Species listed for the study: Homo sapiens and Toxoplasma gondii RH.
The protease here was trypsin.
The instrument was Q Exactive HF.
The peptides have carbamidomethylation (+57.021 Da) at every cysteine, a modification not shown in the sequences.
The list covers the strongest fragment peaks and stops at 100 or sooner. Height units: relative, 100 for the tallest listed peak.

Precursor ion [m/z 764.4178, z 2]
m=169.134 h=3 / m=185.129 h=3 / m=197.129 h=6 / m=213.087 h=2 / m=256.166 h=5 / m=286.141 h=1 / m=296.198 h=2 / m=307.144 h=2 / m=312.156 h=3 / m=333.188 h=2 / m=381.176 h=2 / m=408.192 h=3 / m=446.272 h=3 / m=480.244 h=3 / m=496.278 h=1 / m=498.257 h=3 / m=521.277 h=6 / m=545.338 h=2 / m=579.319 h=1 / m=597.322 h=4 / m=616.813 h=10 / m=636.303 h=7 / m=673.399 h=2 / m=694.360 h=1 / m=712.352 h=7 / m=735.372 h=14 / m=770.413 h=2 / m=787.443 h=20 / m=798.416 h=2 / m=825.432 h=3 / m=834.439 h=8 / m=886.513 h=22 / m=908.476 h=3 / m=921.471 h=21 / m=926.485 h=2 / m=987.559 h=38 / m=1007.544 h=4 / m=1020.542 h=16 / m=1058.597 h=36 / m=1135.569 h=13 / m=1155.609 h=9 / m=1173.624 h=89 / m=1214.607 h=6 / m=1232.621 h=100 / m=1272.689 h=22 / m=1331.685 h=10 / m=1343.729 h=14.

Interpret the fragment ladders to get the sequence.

Precursor m/z 764.4178, charge 2+, neutral mass 1526.821 Da.

Here is the y series, read from the C-terminus and starting from water plus a proton (19.018):
y2 307.144: +288.126 = a mass that would fit C(+57.02) + K
y3 408.192: +101.048 = T
y4 521.277: +113.085 = L/I
y5 636.303: +115.026 = D
y6 735.372: +99.069 = V
y7 834.439: +99.067 = V
y8 921.471: +87.032 = S
y9 1020.542: +99.071 = V
y10 1135.569: +115.027 = D
y11 1232.621: +97.052 = P
y12 1331.685: +99.064 = V
MH+ exceeds the last y ion by 196.14, corresponding to a gap, left open

b-ion ladder, read starting at the N-terminus, from a single proton (1.007):
b2 197.129: +196.122 = a mass that would fit P + V
b3 296.198: +99.069 = V
b? 1007.544: +711.346 = a gap, left open

Combined: (196.122 Da)VPDVSVVDLT(288.126 Da). These steps give only the mass of each gap. L = Leu or Ile.

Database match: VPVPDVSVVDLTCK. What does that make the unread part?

The gap of 196.122 is VP, calculated 196.121.
The gap of 288.126 is C[+57.0215]K, calculated 288.126.
Calculated mass 1526.801 Da; observed 1526.821 Da.

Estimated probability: 90%
Annotated peaks: a2+ (169.134) | b2+ (197.129) | int PD (213.087) | b3+ (296.198) | y2+ (307.144) | int VPD (312.156) | y3+ (408.192) | int PDVSV (498.257) | y4+ (521.277) | int PDVSVV (597.322) | y11++ (616.813) | y5+ (636.303) | y6+ (735.372) | y7+ (834.439) | y8+ (921.471) | b10+ (1007.544) | y9+ (1020.542) | y10+ (1135.569) | y11-H2O+ (1214.607) | y11+ (1232.621) | y12+ (1331.685)